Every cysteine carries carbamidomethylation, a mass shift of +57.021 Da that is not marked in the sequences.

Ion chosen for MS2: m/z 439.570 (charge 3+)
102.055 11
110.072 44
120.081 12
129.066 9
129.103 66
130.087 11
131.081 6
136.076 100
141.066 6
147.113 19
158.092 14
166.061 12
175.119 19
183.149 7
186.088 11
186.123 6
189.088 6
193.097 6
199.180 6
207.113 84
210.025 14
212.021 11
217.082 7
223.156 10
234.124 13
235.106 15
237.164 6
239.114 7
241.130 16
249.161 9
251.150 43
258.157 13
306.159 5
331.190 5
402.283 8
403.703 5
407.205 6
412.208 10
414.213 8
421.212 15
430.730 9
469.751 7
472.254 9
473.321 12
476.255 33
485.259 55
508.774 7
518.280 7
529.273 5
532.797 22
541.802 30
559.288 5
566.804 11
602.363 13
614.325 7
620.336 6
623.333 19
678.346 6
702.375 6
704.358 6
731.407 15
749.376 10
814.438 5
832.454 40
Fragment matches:
E immonium	102.055
H immonium	110.072
y1-H2O	129.103
y1-NH3	130.087
Y immonium	136.076
y1	147.113
a2	207.113
int(LH-CO)	223.156
b4-H2O²⁺	234.124
b2	235.106
y4²⁺	237.164
int(HT)	239.114
int(LH)	251.150
y3	402.283
int(YLH)	414.213
y4	473.321
y8-H2O²⁺	476.255
y9-H2O²⁺	532.797
y9²⁺	541.802
y5	602.363
y10-H2O²⁺	614.325
y10²⁺	623.333
y6	731.407
y7-H2O	814.438
y7	832.454
Best hit: AYLHTEEAVRK (99%)
Formula: C58H93N17O18
Calculated mass: 1315.6884 Da
Explained intensity: 62%
Bonds covered: 8 of 10
Organism: Ectocarpus siliculosus
Measured neutral mass: 1315.688 Da

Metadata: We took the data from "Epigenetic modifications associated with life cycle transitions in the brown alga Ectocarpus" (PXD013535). organism=Ectocarpus siliculosus. Sample details: strain: Ec32; material: histones from isolated nuclei; extract: acid-extracted histones, SDS-PAGE gel band, protease digest. Protein cleavage by trypsin. Fragment spectra were generated by HCD and measured on Q Exactive HF-X.